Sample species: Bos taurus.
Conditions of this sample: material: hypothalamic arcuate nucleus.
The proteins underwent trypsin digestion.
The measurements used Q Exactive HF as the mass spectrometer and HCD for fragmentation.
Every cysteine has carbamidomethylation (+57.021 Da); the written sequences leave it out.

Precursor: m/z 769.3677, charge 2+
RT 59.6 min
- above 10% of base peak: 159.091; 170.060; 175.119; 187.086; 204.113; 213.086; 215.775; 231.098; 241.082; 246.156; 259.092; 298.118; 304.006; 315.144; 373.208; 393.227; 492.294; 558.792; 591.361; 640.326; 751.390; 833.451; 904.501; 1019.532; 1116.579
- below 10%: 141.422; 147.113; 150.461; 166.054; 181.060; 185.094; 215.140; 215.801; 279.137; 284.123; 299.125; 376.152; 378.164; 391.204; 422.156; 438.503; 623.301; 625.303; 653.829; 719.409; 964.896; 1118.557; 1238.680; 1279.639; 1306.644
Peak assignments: 175.119 -> y1 +R, 246.156 -> y2 +A, 393.227 -> y3 +F, 492.294 -> y4 +V, 591.361 -> y5 +V, 904.501 -> y8 +ANQ, 1019.532 -> y9 +N[Deamidated], 1116.579 -> y10 +P, 558.792 -> y10^2, 1279.639 -> y11 +Y, 640.326 -> y11^2, 259.092 -> b2 +EE, 422.156 -> b3 +Y, 241.082 -> b2-H2O, 231.098 -> a2, 185.094 -> int. PN[Deamidated]-CO, 213.086 -> int. PN[Deamidated], 284.123 -> int. PN[Deamidated]A, 376.152 -> int. YPN[Deamidated]
Proposed peptides:
1. EEYPN[Deamidated]ANQVVFAR (prob. 0.99)
Elemental formula: C68H100N18O23
Monoisotopic mass: 1536.7209 Da
Explained intensity: 52%
Bond coverage: 9 of 12
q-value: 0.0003
Source protein: Endoplasmic reticulum resident protein 44 (ERP44, Q3T0L2)
Location: 77-89
Organism: Bos taurus
Measured neutral mass: 1536.721 Da